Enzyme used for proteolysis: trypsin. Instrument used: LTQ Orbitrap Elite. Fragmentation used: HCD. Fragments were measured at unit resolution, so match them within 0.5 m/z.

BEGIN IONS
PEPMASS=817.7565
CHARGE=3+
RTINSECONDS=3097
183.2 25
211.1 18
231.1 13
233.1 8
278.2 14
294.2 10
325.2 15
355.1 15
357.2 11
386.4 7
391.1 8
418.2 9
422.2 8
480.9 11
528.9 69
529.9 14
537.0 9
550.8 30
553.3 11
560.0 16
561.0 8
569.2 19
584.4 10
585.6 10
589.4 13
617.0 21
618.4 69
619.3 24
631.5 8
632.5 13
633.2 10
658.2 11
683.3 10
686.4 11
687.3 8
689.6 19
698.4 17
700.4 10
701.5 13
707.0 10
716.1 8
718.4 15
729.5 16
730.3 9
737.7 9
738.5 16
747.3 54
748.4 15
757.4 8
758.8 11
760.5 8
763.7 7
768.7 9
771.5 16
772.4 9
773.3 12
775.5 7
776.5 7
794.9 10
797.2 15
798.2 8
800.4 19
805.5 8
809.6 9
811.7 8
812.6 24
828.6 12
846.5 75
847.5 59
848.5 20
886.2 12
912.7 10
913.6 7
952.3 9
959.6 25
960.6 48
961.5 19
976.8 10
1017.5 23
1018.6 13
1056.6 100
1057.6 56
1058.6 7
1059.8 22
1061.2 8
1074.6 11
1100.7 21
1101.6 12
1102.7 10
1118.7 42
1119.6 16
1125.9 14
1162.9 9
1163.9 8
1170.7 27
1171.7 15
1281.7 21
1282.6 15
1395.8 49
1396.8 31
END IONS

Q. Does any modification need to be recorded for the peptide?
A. No, none.

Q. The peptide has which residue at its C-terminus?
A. It is lysine (K).

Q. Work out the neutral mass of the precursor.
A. Neutral mass: 2450.248 Da; formula: (m/z − 1.00728) × 3.

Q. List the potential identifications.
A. DGRFIEEIGTYNPIVEPVQFK, 99%

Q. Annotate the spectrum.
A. 294.2 y2 | 422.2 y3 | 618.4 y5 | 747.3 y6 | 846.5 y7 | 959.6 y8 | 1056.6 y9 | 528.9 y9 2+ | 1170.7 y10 | 760.5 y19 3+ | 589.4 b5 | 718.4 b6 | 960.6 b8 | 1017.5 b9 | 1118.7 b10 | 560.0 b10 2+ | 1281.7 b11 | 1395.8 b12 | 698.4 b12 2+ | 550.8 b10-H2O 2+ | 632.5 b11-H2O 2+ | 619.3 y5 M+1 | 748.4 y6 M+1 | 961.5 b8 M+1 | 1018.6 b9 M+1 | 1057.6 y9 M+1 | 1119.6 b10 M+1 | 1171.7 y10 M+1 | 1282.6 b11 M+1 | 1396.8 b12 M+1